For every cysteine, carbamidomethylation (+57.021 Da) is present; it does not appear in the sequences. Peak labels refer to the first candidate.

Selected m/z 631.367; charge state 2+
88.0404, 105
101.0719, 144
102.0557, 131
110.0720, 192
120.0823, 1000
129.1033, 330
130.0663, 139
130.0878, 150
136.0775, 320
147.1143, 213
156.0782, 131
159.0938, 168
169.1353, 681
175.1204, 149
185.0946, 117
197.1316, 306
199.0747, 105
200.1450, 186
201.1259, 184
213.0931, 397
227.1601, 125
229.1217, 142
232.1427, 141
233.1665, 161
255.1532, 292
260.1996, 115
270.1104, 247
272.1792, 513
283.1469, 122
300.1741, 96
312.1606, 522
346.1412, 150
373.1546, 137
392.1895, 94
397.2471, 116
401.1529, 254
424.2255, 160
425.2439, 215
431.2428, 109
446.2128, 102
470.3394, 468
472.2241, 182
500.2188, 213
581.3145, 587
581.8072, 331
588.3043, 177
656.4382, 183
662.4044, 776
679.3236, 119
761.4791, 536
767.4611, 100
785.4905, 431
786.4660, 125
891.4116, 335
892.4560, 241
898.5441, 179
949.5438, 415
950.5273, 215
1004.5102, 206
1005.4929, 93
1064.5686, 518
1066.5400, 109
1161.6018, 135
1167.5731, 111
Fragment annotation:
147.1143 y1 +K
260.1996 y2 +L
470.3394 y4 +PL
656.4382 y6 +SV
785.4905 y7 +E
129.1033 y1-H2O
130.0878 y1-NH3
767.4611 y7-H2O
199.0747 b2-H2O
346.1412 b3-H2O
102.0557 a1
397.2471 internal-SVPL
120.0823 immonium F
Peptide call: ESFIESVPLLK, firm, 99%
Chemical formula: C59H96N12O18; Theoretical neutral mass: 1260.6966 Da; Matched intensity: 22%; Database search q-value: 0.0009; From protein: cAMP-dependent protein kinase type II-alpha regulatory subunit (PRKAR2A, P13861); Observed mass: 1260.719 Da; Termini: one end was not made by the enzyme; Stretches of unproven order: E1-I4, S6-V7, P8-L9

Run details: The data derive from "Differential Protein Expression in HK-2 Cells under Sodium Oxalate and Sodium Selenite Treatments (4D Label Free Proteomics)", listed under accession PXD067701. The biological material was derived from Homo sapiens. Sample conditions: strain: HK-2; material: cells. Proteolysis was carried out with trypsin. The spectra come from Q Exactive, and fragmentation was by HCD.